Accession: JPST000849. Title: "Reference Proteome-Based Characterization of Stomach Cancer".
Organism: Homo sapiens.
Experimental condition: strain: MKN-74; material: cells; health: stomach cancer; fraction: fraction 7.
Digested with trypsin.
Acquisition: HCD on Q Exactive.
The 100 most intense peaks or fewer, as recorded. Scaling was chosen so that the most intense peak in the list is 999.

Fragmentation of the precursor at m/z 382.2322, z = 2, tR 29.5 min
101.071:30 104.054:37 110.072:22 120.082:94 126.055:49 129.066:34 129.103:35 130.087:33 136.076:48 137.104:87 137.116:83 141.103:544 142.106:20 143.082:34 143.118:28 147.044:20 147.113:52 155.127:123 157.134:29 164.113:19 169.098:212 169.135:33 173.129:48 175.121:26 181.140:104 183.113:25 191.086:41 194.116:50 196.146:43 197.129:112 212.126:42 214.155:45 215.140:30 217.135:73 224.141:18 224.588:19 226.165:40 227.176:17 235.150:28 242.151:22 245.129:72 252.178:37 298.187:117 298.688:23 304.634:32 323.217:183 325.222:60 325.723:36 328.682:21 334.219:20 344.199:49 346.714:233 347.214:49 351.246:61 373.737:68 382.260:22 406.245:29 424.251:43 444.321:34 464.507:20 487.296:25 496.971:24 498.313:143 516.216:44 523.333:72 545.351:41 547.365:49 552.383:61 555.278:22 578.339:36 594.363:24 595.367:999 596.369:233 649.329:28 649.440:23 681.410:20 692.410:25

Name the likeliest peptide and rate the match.
APPFVAR[+6.0201]
Posterior probability: 99%

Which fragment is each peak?
120.082 is imm(F), 141.103 is a2, 142.106 is a2 iso1, 164.113 is y1-NH3, 169.098 is b2, 181.140 is y1, 217.135 is int PF-CO, 235.150 is y2-NH3, 245.129 is int PF, 252.178 is y2, 298.187 is y5++, 298.688 is y5++ iso1, 334.219 is y3-NH3, 344.199 is int PFV, 346.714 is y6++, 347.214 is y6++ iso1, 351.246 is y3, 498.313 is y4, 578.339 is y5-NH3, 595.367 is y5, 596.369 is y5 iso1

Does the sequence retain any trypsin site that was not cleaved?
The peptide contains none.

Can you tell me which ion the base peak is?
The peak at m/z 595.367 is the ion y5, which here means the last 5 residues (PFVAR), charge 1+.

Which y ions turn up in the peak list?
y1, y2, y3, y4, y5 and y6.

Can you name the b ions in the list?
b2.